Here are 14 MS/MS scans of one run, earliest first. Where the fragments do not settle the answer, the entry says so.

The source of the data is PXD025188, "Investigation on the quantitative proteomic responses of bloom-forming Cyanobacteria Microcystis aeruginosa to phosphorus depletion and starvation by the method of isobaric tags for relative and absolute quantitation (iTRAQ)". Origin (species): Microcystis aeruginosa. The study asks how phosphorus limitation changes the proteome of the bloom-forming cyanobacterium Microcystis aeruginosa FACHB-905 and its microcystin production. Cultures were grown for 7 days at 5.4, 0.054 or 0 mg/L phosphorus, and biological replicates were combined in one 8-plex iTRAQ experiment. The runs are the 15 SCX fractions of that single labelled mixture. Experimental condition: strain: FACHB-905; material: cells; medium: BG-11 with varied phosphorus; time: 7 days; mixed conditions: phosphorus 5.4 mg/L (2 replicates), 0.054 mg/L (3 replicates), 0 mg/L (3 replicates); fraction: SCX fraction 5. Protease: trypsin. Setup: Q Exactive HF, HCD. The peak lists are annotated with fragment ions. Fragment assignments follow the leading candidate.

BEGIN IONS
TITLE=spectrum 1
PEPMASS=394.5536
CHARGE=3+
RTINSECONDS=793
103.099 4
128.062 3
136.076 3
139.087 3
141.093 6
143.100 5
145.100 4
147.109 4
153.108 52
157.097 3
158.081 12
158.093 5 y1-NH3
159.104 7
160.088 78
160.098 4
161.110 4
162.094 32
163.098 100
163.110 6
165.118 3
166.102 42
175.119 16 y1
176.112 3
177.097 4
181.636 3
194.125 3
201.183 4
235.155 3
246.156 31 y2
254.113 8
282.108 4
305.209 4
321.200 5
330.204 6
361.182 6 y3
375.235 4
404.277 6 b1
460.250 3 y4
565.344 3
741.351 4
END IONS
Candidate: [iTRAQ8plex]-VSTEVDAR isolated at M+1
Chance of being right: 85%
Not ruled out: another sequence or form, probability 15%
Mods: an iTRAQ 8-plex tag on the N-terminus | Molecular formula: C42[13C]7H85N14[15N]O18 | Bond coverage: 5 of 7 | Protein's organism: Microcystis aeruginosa

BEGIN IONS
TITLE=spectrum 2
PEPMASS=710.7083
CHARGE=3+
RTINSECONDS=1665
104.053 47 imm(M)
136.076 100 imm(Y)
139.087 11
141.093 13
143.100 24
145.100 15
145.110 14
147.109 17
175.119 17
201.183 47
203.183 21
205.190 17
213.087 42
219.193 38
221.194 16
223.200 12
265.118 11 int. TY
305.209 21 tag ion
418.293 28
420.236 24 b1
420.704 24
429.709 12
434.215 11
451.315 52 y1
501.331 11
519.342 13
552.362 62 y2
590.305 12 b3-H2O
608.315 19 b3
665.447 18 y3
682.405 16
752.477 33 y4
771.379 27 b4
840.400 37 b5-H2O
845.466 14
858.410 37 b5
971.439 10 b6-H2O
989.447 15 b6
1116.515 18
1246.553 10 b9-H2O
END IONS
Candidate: [iTRAQ8plex]-DSTYSMSSTLSLTK[iTRAQ8plex] isolated at M+1
Chance of being right: 99%
Mods: an iTRAQ 8-plex tag on the N-terminus and an iTRAQ 8-plex tag on K14 | Molecular formula: C77[13C]14H153N21[15N]2O32S | Bond coverage: 9 of 13

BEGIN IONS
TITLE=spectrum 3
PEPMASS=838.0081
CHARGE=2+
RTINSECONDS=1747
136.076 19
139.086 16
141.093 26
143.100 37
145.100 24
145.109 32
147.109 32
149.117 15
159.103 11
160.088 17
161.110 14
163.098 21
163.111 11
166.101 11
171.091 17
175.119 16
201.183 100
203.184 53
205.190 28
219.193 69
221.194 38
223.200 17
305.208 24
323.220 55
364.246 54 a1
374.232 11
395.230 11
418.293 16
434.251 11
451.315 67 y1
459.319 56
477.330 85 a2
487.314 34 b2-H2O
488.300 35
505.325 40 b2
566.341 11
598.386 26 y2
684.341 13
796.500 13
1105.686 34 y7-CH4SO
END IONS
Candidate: [iTRAQ8plex]-SIPTLM[Oxidation]IFK[iTRAQ8plex] isolated at M+1
Chance of being right: 40%
Not ruled out: another sequence or form, probability 60%

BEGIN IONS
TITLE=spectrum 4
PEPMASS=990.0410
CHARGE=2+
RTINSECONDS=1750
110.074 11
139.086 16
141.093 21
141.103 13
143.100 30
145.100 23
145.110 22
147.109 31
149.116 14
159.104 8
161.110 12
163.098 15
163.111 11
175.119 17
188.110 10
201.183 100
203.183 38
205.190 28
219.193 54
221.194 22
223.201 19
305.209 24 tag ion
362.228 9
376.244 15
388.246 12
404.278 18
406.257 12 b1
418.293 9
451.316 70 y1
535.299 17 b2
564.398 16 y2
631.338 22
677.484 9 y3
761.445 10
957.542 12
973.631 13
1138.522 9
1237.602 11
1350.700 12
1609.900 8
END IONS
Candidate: [iTRAQ8plex]-TEM[Oxidation]ENEFVLIK[iTRAQ8plex] isolated at M+2
Chance of being right: 90%
Not ruled out: [iTRAQ8plex]-TEM[Oxidation]EN[Deamidated]EFVLIK[iTRAQ8plex] isolated at M+1, probability 10%
Mods: an iTRAQ 8-plex tag on the N-terminus, oxidation on M3 and an iTRAQ 8-plex tag on K11 | Molecular formula: C74[13C]14H145N19[15N]2O27S | Bond coverage: 5 of 10

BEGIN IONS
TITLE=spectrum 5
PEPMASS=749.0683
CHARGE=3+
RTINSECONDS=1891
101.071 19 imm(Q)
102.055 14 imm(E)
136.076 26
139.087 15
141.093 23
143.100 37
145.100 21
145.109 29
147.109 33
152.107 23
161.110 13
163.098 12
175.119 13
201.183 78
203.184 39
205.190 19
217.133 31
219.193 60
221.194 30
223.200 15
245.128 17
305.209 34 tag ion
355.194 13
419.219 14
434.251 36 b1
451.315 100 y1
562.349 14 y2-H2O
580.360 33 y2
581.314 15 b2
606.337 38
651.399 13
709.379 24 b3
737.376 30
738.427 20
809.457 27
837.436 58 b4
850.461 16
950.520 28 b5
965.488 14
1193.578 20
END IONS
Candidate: [iTRAQ8plex]-EFQQIIADEATNEK[iTRAQ8plex] isolated at M+1
Chance of being right: 95%
Mods: an iTRAQ 8-plex tag on the N-terminus and an iTRAQ 8-plex tag on K14 | Molecular formula: C84[13C]14H158N24[15N]2O33 | Bond coverage: 7 of 13 | Protein's organism: Microcystis aeruginosa

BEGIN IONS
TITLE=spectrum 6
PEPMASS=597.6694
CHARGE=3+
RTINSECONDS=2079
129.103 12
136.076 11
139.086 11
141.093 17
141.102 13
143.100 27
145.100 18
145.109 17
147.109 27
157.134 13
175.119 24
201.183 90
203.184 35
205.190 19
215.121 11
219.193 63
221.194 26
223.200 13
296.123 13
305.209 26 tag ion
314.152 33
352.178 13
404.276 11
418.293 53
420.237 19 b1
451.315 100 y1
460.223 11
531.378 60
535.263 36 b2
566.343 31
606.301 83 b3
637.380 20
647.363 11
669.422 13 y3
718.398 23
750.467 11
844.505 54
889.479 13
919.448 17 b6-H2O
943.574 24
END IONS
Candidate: [iTRAQ8plex]-DDAPFSALAFK[iTRAQ8plex] isolated at M+1
Chance of being right: 99%
Mods: an iTRAQ 8-plex tag on the N-terminus and an iTRAQ 8-plex tag on K11 | Molecular formula: C69[13C]14H128N18[15N]2O23 | Bond coverage: 5 of 10 | Protein's organism: Microcystis aeruginosa

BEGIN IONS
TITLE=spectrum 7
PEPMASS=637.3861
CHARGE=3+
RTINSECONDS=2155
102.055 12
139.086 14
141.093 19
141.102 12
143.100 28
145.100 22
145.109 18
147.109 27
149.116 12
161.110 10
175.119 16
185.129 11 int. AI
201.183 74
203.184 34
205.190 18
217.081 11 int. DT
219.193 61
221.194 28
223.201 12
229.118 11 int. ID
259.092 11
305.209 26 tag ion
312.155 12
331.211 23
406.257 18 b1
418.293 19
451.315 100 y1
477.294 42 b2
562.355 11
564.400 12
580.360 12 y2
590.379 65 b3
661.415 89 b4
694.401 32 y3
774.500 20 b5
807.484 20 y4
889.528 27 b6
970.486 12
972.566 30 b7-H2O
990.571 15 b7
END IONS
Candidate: [iTRAQ8plex]-TAIAIDTIINQ[Deamidated]K[iTRAQ8plex]
Chance of being right: 95%
Mods: an iTRAQ 8-plex tag on the N-terminus, deamidation on Q11 and an iTRAQ 8-plex tag on K12 | Molecular formula: C71[13C]14H148N20[15N]2O26 | Error: +1.0 ppm | Bond coverage: 11 of 11 | Protein's organism: Microcystis aeruginosa

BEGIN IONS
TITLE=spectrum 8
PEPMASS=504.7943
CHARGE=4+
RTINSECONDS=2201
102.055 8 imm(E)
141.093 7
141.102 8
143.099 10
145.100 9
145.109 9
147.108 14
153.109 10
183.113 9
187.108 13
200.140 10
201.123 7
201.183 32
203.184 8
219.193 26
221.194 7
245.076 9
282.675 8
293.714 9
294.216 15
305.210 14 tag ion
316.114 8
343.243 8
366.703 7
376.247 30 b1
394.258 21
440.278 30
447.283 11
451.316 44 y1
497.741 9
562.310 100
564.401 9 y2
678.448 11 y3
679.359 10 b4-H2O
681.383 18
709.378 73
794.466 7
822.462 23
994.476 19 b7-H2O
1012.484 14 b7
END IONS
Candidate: [iTRAQ8plex]-ASFSAEDLLVNLK[iTRAQ8plex] isolated at M+1
Chance of being right: 85%
Not ruled out: another sequence or form, probability 15%
Mods: an iTRAQ 8-plex tag on the N-terminus and an iTRAQ 8-plex tag on K13 | Molecular formula: C77[13C]14H151N21[15N]2O27 | Bond coverage: 5 of 12 | Protein's organism: Microcystis aeruginosa

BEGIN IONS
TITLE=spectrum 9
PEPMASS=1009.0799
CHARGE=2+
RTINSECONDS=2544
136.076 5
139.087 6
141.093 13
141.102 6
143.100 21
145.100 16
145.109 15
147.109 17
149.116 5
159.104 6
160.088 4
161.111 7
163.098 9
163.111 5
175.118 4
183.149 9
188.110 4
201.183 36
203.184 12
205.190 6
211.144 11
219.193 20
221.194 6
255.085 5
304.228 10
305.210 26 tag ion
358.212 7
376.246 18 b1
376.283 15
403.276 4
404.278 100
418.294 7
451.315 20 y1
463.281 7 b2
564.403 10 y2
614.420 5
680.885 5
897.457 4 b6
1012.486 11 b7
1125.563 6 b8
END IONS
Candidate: [iTRAQ8plex]-ASFSAEDLLVNLK[iTRAQ8plex] isolated at M+2
Chance of being right: 75%
Not ruled out: [iTRAQ8plex]-ASFSAEDLLVN[Deamidated]LK[iTRAQ8plex] isolated at M+1, probability 25%
Protein's organism: Microcystis aeruginosa

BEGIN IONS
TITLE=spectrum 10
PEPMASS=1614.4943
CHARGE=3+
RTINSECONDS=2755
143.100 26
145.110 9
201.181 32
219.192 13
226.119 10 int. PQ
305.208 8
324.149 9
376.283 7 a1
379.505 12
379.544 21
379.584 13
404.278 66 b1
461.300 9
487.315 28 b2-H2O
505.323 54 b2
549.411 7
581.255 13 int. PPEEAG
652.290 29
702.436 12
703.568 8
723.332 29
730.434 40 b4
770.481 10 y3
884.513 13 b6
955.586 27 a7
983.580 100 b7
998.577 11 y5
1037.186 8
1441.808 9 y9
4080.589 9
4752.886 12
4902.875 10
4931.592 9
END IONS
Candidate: [iTRAQ8plex]-VTPQPGVPPEEAGAAVAAESSTGTWTTVWTDNLTDLDRYK[iTRAQ8plex] isolated at M+2
Chance of being right: 60%
Not ruled out: another sequence or form, probability 40%

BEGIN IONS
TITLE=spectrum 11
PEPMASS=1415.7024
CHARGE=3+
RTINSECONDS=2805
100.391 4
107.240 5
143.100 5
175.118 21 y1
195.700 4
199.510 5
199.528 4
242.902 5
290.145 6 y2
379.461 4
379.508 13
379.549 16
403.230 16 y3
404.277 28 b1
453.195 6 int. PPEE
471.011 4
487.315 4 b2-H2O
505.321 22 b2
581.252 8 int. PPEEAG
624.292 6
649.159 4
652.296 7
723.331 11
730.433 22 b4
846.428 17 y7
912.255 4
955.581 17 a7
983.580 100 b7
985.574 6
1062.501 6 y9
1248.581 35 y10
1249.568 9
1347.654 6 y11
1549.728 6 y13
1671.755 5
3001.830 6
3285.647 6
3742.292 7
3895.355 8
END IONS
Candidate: [iTRAQ8plex]-VTPQPGVPPEEAGAAVAAESSTGTWTTVWTDNLTDLDR isolated at M+1
Chance of being right: 90%
Mods: an iTRAQ 8-plex tag on the N-terminus | Molecular formula: C178[13C]7H287N48[15N]O65 | Bond coverage: 12 of 37 | Protein's organism: Microcystis aeruginosa

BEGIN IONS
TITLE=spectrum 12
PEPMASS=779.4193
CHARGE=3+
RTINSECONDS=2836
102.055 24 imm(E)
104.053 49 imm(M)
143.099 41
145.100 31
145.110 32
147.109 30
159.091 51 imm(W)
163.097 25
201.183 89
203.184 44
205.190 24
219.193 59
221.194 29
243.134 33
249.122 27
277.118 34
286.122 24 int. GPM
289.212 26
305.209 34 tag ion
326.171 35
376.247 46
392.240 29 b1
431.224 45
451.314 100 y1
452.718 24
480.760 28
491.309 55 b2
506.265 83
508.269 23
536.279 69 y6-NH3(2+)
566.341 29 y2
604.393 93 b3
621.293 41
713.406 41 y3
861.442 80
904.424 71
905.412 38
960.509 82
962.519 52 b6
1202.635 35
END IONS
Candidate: [iTRAQ8plex]-SVLWN[Deamidated]GPMGVFEFDK[iTRAQ8plex] isolated at M+1
Chance of being right: 70%
Not ruled out: another sequence or form, probability 30%

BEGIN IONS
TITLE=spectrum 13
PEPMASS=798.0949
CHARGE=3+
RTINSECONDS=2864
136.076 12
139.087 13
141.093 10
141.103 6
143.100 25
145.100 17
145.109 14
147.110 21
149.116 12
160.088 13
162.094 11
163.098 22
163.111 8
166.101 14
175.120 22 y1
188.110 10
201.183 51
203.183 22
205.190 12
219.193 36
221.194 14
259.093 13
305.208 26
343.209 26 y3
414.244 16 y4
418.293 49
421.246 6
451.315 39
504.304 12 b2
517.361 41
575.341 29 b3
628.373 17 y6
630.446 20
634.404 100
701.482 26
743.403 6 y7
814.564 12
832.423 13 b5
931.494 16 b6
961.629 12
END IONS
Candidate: [iTRAQ8plex]-QAAPC[Carbamidomethyl]VVFIDEIDTLAPAR isolated at M+2
Chance of being right: 99%
Mods: an iTRAQ 8-plex tag on the N-terminus and carbamidomethylation on C5 | Molecular formula: C99[13C]7H172N27[15N]O32S | Bond coverage: 9 of 18 | Protein's organism: Microcystis aeruginosa

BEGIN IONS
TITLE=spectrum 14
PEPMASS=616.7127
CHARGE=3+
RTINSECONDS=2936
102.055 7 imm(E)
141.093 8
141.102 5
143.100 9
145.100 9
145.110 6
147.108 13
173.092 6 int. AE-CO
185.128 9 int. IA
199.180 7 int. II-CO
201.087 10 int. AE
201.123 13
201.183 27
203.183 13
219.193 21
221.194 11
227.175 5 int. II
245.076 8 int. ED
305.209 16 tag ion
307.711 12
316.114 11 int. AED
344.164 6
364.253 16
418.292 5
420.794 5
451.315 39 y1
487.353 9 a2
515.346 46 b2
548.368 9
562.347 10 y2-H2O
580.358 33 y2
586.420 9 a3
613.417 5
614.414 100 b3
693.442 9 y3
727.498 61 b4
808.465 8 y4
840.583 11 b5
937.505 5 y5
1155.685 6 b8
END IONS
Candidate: [iTRAQ8plex]-PLVIIAEDIEK[iTRAQ8plex]
Chance of being right: 99%
Mods: an iTRAQ 8-plex tag on the N-terminus and an iTRAQ 8-plex tag on K11 | Molecular formula: C71[13C]14H146N18[15N]2O24 | Error: -3.6 ppm | Bond coverage: 9 of 10 | Protein's organism: Microcystis aeruginosa